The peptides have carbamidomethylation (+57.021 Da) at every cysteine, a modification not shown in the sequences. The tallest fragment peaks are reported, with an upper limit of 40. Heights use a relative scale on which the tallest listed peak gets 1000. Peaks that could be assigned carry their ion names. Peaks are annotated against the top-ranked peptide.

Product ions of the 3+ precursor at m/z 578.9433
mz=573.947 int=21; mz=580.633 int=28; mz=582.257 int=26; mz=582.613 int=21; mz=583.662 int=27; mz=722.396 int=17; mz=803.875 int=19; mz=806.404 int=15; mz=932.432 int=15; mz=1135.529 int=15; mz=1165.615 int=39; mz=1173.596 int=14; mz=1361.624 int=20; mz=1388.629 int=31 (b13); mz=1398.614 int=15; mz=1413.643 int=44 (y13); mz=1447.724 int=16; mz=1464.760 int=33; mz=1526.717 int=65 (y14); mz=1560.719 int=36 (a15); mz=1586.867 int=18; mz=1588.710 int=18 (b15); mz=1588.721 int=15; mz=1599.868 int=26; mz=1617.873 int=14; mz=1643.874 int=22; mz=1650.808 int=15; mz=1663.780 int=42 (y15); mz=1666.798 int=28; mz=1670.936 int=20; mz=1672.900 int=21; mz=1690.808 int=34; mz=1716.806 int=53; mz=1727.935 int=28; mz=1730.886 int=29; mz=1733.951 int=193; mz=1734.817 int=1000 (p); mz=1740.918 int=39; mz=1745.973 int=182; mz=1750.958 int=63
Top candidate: AHLMEIQVNGGTVAEK + a calcium ion in place of two protons (+37.947 Da) (site open) (40%); alternatively ATNSTEEEKVDGNVNK (5%)
Different peptides fit this precursor.

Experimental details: Species sampled: Homo sapiens. Conditions of this sample: strain: Caco-2; material: cells. Peptides were generated by digestion with trypsin. Measured on Q Exactive. Where isotope peaks gave a fragment's charge, it was converted to its singly charged m/z.